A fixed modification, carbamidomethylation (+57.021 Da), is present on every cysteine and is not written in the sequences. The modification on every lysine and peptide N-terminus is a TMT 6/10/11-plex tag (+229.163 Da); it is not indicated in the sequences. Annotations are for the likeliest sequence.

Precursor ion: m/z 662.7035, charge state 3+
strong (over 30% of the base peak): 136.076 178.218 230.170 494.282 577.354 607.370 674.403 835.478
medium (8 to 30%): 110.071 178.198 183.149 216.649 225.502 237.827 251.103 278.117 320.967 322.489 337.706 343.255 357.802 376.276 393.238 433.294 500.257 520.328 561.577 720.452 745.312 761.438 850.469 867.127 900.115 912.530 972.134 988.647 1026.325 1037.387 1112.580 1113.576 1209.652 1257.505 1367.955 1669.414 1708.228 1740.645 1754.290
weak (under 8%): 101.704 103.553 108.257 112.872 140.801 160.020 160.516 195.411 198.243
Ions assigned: 136.076 immonium Y, 230.170 tag ion, 337.706 y5(2+), 376.276 y1, 393.238 b1, 433.294 y2, 494.282 b2, 520.328 y3, 577.354 y4, 607.370 b3, 674.403 y5, 720.452 b4, 761.438 y6, 835.478 b5, 1112.580 b7, 1113.576 b7 iso1
ID: YTLIDYNLSPGSGK - 0.99
Theoretical neutral mass: 1985.0875 Da
Mass error: +0.6 ppm
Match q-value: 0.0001
Protein's organism: Mus musculus
Order not shown by the fragments: Y6-N7

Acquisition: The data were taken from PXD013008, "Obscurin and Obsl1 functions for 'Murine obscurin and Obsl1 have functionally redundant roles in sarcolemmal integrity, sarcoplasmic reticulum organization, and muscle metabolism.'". The sample under study is from Mus musculus. Digestion was done with trypsin. How were the spectra acquired? On LTQ Orbitrap Elite, using HCD.